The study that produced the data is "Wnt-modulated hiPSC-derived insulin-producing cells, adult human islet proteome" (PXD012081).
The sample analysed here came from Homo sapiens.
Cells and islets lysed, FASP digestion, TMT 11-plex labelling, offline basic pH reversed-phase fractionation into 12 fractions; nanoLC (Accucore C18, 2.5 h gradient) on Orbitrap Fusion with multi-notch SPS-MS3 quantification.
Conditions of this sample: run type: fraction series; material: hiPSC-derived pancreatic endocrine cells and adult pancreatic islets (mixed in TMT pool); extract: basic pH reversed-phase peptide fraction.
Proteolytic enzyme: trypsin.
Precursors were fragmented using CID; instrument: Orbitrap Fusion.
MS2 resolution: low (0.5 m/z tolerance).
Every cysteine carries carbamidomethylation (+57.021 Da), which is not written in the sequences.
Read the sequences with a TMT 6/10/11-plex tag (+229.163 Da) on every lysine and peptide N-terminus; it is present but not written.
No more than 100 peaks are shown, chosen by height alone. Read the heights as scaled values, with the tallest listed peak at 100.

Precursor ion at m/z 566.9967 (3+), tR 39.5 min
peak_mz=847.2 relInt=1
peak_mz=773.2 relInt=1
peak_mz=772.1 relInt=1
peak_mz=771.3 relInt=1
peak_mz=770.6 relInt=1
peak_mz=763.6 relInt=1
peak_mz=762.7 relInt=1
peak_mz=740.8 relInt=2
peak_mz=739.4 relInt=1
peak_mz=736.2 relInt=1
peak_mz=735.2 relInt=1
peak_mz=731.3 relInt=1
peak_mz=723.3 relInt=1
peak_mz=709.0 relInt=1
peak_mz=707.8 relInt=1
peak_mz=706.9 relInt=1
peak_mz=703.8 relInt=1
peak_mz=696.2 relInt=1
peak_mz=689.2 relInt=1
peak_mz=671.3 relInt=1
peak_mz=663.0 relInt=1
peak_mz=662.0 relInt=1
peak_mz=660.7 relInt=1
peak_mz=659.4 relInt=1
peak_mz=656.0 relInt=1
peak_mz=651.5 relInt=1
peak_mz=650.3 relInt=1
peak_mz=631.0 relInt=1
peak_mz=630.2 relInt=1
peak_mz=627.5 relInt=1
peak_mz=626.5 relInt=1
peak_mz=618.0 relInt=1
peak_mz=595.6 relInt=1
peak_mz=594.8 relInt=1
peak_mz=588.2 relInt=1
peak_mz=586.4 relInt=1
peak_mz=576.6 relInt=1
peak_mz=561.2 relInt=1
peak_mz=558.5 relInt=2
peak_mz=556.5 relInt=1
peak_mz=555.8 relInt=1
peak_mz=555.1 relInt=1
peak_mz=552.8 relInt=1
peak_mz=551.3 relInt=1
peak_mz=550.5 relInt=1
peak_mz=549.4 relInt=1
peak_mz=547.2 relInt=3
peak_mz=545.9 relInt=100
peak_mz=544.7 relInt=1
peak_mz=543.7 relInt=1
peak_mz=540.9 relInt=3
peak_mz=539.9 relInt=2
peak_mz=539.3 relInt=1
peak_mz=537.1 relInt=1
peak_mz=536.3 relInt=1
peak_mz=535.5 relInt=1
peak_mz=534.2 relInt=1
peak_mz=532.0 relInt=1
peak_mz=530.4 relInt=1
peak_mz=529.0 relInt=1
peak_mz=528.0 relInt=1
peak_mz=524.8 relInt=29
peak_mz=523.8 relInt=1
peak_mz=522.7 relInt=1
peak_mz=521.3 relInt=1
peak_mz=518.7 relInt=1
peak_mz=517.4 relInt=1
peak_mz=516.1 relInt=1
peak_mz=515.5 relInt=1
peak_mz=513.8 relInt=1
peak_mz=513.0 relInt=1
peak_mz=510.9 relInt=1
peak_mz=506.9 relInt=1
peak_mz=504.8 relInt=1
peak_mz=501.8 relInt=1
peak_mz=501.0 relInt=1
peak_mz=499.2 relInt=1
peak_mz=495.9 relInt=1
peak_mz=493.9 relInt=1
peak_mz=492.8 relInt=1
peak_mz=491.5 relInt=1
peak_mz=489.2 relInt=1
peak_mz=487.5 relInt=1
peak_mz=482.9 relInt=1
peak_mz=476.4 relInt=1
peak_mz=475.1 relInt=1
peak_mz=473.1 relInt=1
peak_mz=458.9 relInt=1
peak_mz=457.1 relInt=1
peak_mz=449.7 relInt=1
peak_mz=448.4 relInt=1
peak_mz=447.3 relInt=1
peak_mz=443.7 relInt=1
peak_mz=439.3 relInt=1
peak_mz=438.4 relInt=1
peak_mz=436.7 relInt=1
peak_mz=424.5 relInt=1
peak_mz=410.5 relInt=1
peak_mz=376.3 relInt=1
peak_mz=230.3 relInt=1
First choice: M(+15.99)KLEM(+15.99)EAK
Confidence in the match: uncertain
Other possibilities: -
Neutral mass: 1697.968 Da
Fragment assignments: no ion series assigned